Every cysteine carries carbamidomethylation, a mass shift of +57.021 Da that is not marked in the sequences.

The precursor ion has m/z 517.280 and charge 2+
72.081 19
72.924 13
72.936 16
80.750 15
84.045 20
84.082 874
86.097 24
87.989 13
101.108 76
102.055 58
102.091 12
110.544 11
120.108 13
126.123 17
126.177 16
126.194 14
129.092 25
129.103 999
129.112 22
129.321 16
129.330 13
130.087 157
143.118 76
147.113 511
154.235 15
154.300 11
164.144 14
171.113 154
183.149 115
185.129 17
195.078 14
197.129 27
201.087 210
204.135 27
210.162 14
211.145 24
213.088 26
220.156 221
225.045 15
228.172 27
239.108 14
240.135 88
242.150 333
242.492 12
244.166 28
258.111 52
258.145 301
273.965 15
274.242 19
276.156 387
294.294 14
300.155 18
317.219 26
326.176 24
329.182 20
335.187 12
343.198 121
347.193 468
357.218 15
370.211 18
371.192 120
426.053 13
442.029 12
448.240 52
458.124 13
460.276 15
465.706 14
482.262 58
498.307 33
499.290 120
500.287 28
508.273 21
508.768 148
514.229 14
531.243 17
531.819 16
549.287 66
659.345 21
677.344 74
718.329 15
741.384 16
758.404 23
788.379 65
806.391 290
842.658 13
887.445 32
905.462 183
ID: KVEQTTAEK [0.99]
Modifications: none
Monoisotopic mass: 1032.5451 Da
Explained intensity: 72%
Bonds covered: 8 of 8
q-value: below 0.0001
Source protein: GH17623p (CG3364, Q7K332)
Organism: Drosophila melanogaster
Observed mass: 1032.545 Da
Order not shown by the fragments: none
Annotated peaks: 147.113 y1+, 276.156 y2+, 347.193 y3+, 448.240 y4+, 549.287 y5+, 677.344 y6+, 806.391 y7+, 905.462 y8+, 228.172 b2+, 357.218 b3+, 758.404 b7+, 887.445 b8+, 129.103 y1-H2O+, 130.087 y1-NH3+, 258.145 y2-H2O+, 329.182 y3-H2O+, 659.345 y6-H2O+, 788.379 y7-H2O+, 210.162 b2-H2O+, 211.145 b2-NH3+, 335.187 b6-H2O++, 741.384 b7-NH3+, 371.192 b7-NH3++, 101.108 a1+, 508.273 p-H2O++, 508.768 p-NH3++, 201.087 internal-AE, 258.111 internal-EQ, 72.081 imm. V, 84.045 imm. E-H2O, 84.082 imm. K-NH3, 102.055 imm. E

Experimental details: The analysed material came from Drosophila melanogaster. Experimental condition: material: flight muscle. The protease here was trypsin. These are HCD spectra acquired on Q Exactive HF.